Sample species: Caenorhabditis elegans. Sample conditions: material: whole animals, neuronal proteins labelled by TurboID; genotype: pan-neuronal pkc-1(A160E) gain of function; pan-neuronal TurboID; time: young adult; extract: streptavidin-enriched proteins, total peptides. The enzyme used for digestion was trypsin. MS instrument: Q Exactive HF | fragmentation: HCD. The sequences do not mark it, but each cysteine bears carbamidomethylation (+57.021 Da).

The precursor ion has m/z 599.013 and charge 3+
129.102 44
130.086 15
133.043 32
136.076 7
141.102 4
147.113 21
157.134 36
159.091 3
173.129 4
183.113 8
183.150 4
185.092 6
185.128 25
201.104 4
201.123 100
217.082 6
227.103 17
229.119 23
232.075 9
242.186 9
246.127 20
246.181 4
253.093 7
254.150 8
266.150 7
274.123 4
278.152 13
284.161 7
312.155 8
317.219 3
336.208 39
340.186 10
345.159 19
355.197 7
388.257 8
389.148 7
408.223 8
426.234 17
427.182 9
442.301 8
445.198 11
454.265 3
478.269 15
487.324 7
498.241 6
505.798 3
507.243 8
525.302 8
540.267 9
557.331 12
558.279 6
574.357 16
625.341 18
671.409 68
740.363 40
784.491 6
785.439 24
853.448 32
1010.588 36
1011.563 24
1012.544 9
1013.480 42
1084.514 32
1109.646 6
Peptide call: DLDTIKVPELPSVAAVK (prob. 0.99)
Modifications: none
Elemental formula: C81H139N19O26
Calculated mass: 1794.0139 Da
Bonds covered: 13 of 16
Source protein: Delta(12) fatty acid desaturase fat-2 (fat-2, G5EGA5)
Peak annotations: {"147.113": "y1", "246.181": "y2", "317.219": "y3", "388.257": "y4", "487.324": "y5", "574.357": "y6", "671.409": "y7", "336.208": "y7(2+)", "784.491": "y8", "1010.588": "y10", "505.798": "y10(2+)", "1109.646": "y11", "229.119": "b2", "445.198": "b4", "558.279": "b5", "785.439": "b7", "129.102": "y1-18", "130.086": "y1-17", "557.331": "y6-17", "427.182": "b4-18", "540.267": "b5-18", "201.123": "a2", "185.092": "internal PS", "217.082": "internal DT", "227.103": "internal PE", "242.186": "internal IK", "266.150": "internal PSV-18", "284.161": "internal PSV", "340.186": "internal PEL", "355.197": "internal PSVA", "426.234": "internal PSVAA", "442.301": "internal TIKV", "454.265": "internal KVPE", "525.302": "internal PSVAAV"}
Likely also present: IACLDFSLMK, 2+, precursor 599.30. Ions: b2 185.128, y2 278.152, b3 345.159, y4 478.269, y5 625.341, y6 740.363, y7 853.448, y8 1013.480, y9 1084.514